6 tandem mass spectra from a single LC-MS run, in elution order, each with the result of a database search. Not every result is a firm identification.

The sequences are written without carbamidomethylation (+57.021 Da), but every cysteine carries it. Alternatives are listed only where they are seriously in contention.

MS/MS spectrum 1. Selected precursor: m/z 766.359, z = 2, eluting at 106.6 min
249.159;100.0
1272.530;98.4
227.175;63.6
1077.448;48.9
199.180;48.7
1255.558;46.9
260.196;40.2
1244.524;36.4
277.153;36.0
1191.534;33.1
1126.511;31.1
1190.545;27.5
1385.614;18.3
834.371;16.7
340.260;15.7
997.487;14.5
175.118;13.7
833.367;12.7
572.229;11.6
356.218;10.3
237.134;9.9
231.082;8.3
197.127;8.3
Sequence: YLEEGELSEAEIK, carrying a sodium ion in place of a proton (+21.982 Da) at an undetermined site
Estimated probability: 0.40
Runners-up: none of these, probability 0.60
Identified fragments: 249.159 = a2; 260.196 = y2; 277.153 = b2; 997.487 = y9; 1126.511 = y10; 1244.524 = a11; 1255.558 = y11; 1272.530 = b11; 1385.614 = b12

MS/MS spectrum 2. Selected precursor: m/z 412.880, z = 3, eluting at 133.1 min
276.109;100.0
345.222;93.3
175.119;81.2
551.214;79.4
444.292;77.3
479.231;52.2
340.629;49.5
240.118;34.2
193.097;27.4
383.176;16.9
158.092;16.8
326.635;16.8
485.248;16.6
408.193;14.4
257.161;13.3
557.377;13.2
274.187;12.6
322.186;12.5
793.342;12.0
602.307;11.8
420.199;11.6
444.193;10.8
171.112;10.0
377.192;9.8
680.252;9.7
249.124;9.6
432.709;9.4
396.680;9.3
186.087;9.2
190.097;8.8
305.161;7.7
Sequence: GQLVDELVAVR, carrying a calcium ion in place of two protons (+37.947 Da) at an undetermined site
Estimated probability: 0.90
Runners-up: none close
Identified fragments: 158.092 = a2; 171.112 = int VA; 175.119 = y1; 186.087 = b2; 257.161 = y2-17; 274.187 = y2; 345.222 = y3; 420.199 = y7^2; 444.292 = y4; 551.214 = b5; 557.377 = y5; 680.252 = b6; 793.342 = b7

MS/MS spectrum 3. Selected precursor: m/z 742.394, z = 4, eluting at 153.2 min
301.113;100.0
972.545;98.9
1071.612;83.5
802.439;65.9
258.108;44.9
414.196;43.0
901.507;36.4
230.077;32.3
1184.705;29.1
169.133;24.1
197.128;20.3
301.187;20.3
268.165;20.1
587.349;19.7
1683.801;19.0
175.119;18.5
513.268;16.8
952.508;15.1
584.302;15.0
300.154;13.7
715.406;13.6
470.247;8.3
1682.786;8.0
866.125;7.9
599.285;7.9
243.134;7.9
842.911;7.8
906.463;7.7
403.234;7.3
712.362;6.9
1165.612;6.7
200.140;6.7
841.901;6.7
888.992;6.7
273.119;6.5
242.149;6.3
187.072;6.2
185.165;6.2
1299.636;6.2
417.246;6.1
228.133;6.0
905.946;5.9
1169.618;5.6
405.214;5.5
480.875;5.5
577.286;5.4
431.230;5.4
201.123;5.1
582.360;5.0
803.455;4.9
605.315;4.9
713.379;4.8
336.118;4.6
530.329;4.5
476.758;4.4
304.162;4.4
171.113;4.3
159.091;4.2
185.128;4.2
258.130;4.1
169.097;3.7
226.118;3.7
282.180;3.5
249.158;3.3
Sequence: AGELPVAYIQLKPGASASEEELLEHASR as its M+1 isotope
Estimated probability: 0.90
Runners-up: none close
Identified fragments: 175.119 = y1; 258.108 = b3; 300.154 = y5^2; 470.247 = y4; 599.285 = y5; 712.362 = y6; 841.901 = y16^2; 905.946 = y17^2; 1299.636 = y11; 1682.786 = y16; 1683.801 = y16 M+1

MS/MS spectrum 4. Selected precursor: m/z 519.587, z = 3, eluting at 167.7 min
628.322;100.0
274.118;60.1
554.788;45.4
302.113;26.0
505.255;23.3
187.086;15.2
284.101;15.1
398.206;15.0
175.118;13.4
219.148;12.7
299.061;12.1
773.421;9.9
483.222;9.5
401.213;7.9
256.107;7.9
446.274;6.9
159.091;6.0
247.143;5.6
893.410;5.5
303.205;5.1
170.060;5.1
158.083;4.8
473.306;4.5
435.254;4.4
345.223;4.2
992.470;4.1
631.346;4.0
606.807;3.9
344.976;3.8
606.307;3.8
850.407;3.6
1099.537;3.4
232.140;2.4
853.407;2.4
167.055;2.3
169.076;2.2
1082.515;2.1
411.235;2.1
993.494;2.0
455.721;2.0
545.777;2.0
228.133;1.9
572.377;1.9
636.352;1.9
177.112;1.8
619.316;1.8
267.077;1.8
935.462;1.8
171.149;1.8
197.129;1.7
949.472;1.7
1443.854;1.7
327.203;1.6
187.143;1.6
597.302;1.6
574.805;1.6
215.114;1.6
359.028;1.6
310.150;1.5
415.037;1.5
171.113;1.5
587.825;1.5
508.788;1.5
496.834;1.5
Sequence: DWFVVDAAGQTLGR + a sodium ion in place of a proton (+21.982 Da) (site open)
Estimated probability: 0.90
Runners-up: none close
Identified fragments: 159.091 = imm. W; 171.113 = int LG; 175.118 = y1; 215.114 = y2-17; 219.148 = int FV-28; 232.140 = y2; 247.143 = int FV; 274.118 = a2; 284.101 = b2-18; 302.113 = b2; 345.223 = y3; 446.274 = y4; 455.721 = y9^2; 483.222 = int FVVD(na); 505.255 = y10^2; 554.788 = y11^2; 619.316 = y12-18^2; 628.322 = y12^2; 631.346 = y6; 773.421 = y8; 893.410 = y9-17; 992.470 = y10-17

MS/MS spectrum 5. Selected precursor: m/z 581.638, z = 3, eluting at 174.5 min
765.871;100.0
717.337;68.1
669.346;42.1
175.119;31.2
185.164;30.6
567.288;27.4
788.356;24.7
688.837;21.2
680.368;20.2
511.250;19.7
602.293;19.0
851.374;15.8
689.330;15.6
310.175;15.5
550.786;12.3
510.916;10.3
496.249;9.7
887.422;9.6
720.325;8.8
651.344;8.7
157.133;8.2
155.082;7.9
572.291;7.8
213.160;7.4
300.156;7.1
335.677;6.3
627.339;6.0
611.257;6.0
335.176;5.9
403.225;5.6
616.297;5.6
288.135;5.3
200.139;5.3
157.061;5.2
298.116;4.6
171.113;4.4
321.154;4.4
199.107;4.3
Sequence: LVPGFEAPVMLAYSAR plus a sodium ion in place of a proton (+21.982 Da), site not determined
Estimated probability: 0.40
Runners-up: none of these, probability 0.60
Identified fragments: 155.082 = int PG; 175.119 = y1; 185.164 = a2; 213.160 = b2; 496.249 = y4; 510.916 = y14^3; 567.288 = y5; 680.368 = y6; 688.837 = y12^2; 717.337 = y13^2; 765.871 = y14^2

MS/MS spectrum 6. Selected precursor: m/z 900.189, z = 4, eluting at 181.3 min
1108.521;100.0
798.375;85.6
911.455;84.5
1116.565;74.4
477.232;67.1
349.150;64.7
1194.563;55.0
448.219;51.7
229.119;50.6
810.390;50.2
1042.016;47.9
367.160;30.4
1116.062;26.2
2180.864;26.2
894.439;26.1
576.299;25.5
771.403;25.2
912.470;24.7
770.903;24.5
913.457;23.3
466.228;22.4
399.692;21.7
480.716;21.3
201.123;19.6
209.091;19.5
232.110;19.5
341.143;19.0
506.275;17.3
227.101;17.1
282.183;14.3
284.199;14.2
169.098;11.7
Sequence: QWTVDPAIVEIEPENVASDTVEQHVYAVAGSDK as its M+1 isotope
Estimated probability: 0.60
Runners-up: none of these, probability 0.40
Identified fragments: 341.143 = int PEN; 477.232 = y5; 576.299 = y6; 798.375 = b7; 810.390 = y8; 894.439 = b8-17; 911.455 = b8; 1108.521 = y21^2

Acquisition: Organism: Pseudomonas aeruginosa PAO1. Sample conditions: material: cells; medium: M9 minimal medium; time: 16 h (mid-log phase). The peptides result from digestion with trypsin. Acquisition instrument: Q Exactive.